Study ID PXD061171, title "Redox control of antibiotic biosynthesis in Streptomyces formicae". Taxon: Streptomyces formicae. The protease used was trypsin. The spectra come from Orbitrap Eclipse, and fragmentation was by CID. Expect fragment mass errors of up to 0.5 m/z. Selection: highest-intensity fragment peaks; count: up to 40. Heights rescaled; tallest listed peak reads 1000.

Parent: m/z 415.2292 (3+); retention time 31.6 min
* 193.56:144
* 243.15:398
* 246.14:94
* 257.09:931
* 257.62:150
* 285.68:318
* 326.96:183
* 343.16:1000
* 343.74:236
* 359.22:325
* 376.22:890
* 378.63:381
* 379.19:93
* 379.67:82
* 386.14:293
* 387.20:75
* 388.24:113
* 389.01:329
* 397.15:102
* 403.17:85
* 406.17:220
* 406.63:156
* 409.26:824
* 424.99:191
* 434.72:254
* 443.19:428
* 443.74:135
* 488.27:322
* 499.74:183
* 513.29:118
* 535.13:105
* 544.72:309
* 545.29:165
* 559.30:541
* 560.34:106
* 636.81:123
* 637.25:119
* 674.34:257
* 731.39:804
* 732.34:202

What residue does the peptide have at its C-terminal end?
R (arginine).

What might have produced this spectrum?
[TMTpro]-AHGDAELAR
Reliability: very high, 99%

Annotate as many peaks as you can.
246.14 -> y2, 359.22 -> y3, 488.27 -> y4, 559.30 -> y5, 674.34 -> y6, 731.39 -> y7, 376.22 -> b1, 513.29 -> b2, 257.09 -> b2^2+, 285.68 -> b3^2+, 343.16 -> b4^2+, 378.63 -> b5^2+, 443.19 -> b6^2+, 499.74 -> b7^2+, 535.13 -> b8^2+, 409.26 -> parent-18^3+, 560.34 -> y5 13C, 732.34 -> y7 13C